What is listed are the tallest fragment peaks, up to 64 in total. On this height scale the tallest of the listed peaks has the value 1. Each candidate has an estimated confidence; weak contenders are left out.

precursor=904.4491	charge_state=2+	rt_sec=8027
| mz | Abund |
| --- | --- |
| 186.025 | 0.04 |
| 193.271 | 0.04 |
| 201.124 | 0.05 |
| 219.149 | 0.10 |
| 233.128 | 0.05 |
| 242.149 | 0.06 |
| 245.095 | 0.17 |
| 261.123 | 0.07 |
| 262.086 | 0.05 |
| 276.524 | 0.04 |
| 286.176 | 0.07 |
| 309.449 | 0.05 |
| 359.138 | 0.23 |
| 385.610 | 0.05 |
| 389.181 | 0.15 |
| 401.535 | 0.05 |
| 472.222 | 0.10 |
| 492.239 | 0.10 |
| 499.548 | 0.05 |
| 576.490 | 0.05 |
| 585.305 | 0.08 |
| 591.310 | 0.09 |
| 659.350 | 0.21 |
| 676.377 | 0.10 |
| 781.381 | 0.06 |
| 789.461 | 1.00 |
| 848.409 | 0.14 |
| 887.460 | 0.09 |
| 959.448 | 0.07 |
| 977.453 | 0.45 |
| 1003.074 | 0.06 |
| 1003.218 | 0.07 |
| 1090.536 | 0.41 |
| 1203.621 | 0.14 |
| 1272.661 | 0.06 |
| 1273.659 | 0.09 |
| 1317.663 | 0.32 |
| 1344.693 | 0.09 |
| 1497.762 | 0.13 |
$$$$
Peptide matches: {"VFPM(+15.99)NLIEQEVSTER": 0.99}
Elemental formula: C78H126N20O27S
Theoretical neutral mass: 1806.8822 Da
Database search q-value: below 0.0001
From protein: Tryptophan synthase beta chain (trpB-2, Q8KFX8)
Residues: 49-63
Taxon: Chlorobaculum tepidum
Peak annotations: 219.149 [a2], 359.138 [int PM(+15.99)N], 472.222 [int PM(+15.99)NL], 492.239 [y4], 585.305 [int PM(+15.99)NLI], 591.310 [y5], 781.381 [y13(2+)], 848.409 [y7], 959.448 [y8-H2O], 977.453 [y8], 1090.536 [y9], 1203.621 [y10], 1317.663 [y11], 1497.762 [y13-CH4SO]

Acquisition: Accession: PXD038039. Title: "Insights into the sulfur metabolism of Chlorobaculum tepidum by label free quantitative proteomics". Sample species: Chlorobaculum tepidum TLS. Sample conditions: material: whole cell lysate; time: 40 hours post incubation. Protease used: trypsin. Peptide fragmentation: HCD.